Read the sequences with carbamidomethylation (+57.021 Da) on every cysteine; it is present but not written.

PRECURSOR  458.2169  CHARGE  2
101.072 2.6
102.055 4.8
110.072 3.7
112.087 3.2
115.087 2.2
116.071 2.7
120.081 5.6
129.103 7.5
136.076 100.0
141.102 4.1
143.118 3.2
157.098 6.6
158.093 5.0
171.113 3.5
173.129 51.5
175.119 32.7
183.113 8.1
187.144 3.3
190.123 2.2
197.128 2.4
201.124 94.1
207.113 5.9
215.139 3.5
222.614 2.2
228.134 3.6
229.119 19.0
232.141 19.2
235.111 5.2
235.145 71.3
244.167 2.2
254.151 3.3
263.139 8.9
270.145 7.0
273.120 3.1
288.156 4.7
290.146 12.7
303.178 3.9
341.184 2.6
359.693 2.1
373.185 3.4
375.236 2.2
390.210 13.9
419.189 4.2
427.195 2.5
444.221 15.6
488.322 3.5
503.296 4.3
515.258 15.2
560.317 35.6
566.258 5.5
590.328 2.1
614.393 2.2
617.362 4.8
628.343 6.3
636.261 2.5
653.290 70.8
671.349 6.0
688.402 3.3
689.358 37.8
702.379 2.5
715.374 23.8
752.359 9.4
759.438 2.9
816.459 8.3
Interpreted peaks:
175.119	y1
290.146	y2
419.189	y3
566.258	y4
653.290	y5
752.359	y6
263.139	b2
158.093	y1-NH3
273.120	y2-NH3
636.261	y5-NH3
235.145	a2
102.055	Imm-E
112.087	Imm-R-NH3
120.081	Imm-F
136.076	Imm-Y
Sequence: YVSFEDR
Probability correct: 0.99
Lower-ranked matches: nothing close
Elemental formula: C41H58N10O14
Calculated monoisotopic mass: 914.4134 Da
Mass error: +6.4 ppm
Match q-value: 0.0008
From protein: Four and a half LIM domains protein 3 (FHL3, Q13643)
Position in protein: 236-242
Precursor neutral mass: 914.419 Da

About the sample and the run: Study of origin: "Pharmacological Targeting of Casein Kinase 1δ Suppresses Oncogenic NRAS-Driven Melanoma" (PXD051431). The sample analysed here came from Homo sapiens. The study asks how oncogenic NRAS Q61 mutants are stabilised in melanoma and identifies CK1δ and the deubiquitinase USP46 as regulators. Tandem affinity purification coupled to mass spectrometry was used to find interactors of FLAG-S-tagged NRAS Q61R and USP46, compared with an empty vector control, in melanoma cells. Conditions of this sample: strain: SK-MEL-103; material: cells; treatment: bait: empty vector (FLAG-S); extract: tandem affinity purification (anti-FLAG then S-protein). Protease for the digest: trypsin. Fragment spectra were generated by HCD and measured on Q Exactive.